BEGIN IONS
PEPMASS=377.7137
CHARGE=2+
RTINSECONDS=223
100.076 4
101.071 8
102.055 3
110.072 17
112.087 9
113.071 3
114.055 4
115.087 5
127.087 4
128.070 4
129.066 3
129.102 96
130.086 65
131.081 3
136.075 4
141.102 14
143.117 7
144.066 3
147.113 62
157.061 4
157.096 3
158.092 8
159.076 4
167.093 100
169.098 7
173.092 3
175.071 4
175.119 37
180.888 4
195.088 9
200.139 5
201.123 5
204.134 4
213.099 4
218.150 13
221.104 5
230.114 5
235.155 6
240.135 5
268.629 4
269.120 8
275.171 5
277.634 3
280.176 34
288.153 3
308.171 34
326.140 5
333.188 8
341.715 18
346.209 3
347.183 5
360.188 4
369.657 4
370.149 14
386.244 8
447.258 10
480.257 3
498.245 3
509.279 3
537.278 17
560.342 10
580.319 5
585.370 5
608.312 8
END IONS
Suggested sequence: (cam)-HITAGAK, 0.50 or H(cam)ITAGAK, 0.35
The peaks do not settle the modification site.
Neutral mass: 753.413 Da
Ion assignments (best match): 101.071 is int(AG-CO); 110.072 is imm. H; 129.066 is int(AG); 129.102 is y1-H2O; 130.086 is y1-NH3; 147.113 is y1; 167.093 is a1; 173.092 is int(TA); 195.088 is b1; 200.139 is y2-H2O; 201.123 is y2-NH3; 218.150 is y2; 230.114 is int(TAG); 275.171 is y3; 280.176 is a2; 308.171 is b2; 346.209 is y4; 447.258 is y5; 480.257 is b4; 509.279 is a5; 537.278 is b5; 560.342 is y6; 580.319 is a6; 608.312 is b6

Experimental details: Enzyme used for proteolysis: trypsin. MS2 spectra: HCD, acquired on Q Exactive HF.